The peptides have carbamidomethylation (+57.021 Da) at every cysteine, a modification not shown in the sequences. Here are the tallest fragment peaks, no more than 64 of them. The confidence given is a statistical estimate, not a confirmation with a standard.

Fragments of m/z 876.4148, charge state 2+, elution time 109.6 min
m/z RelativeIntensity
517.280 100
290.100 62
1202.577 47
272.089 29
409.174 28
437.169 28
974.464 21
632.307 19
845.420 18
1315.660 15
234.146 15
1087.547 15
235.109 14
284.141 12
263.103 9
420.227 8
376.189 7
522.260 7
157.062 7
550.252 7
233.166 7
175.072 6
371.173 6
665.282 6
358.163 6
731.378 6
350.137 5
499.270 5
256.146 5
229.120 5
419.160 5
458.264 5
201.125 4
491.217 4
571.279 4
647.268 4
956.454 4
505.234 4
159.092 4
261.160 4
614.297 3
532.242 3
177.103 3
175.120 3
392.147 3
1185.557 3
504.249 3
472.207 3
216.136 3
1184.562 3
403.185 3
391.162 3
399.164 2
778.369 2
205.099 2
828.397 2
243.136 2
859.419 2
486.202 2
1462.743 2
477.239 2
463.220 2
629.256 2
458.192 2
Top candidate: SSDFIDLENVDPWSK, high, 99%
Modifications: none
Calculated monoisotopic mass: 1750.8050 Da
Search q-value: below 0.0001
Protein: LRP16 protein (732954, Q1HPZ5)
Residues the ladder does not order: S14-K15
Peak labels:
- y4, 517.280
- b3, 290.100
- y10, 1202.577
- b3-H2O, 272.089
- a4, 409.174
- b4, 437.169
- y8, 974.464
- y5, 632.307
- y7, 845.420
- y11, 1315.660
- y2, 234.146
- y9, 1087.547
- internal DF-CO, 235.109
- internal PW, 284.141
- internal DF, 263.103
- y3, 420.227
- internal DFI, 376.189
- a5, 522.260
- b2-H2O, 157.062
- b5, 550.252
- internal FI-CO, 233.166
- b2, 175.072
- internal PWS, 371.173
- b6, 665.282
- internal DLE, 358.163
- y6, 731.378
- internal SDF, 350.137
- y4-H2O, 499.270
- internal PW-CO, 256.146
- internal ID, 229.120
- b4-H2O, 419.160
- internal ID-CO, 201.125
- internal DFID, 491.217
- b6-H2O, 647.268
- y8-H2O, 956.454
- W immonium, 159.092
- internal FI, 261.160
- y5-H2O, 614.297
- b5-H2O, 532.242
- y10-NH3, 1185.557
- internal DLEN, 472.207
- y2-H2O, 216.136
- y10-H2O, 1184.562
- b7, 778.369
- y7-NH3, 828.397
- internal LE, 243.136
- internal DPWS, 486.202
- y12, 1462.743
- internal SDFI, 463.220
- internal ENVD, 458.192

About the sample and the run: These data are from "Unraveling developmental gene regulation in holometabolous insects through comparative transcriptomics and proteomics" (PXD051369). Sample origin: Bombyx mori. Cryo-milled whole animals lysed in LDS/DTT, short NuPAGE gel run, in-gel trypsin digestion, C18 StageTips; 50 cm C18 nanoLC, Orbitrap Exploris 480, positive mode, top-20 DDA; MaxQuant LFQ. The sample: material: whole animal; time: egg, freshly laid (white); stage: egg. Cleaved with trypsin. Note that the data were acquired on Orbitrap Exploris 480 with HCD fragmentation.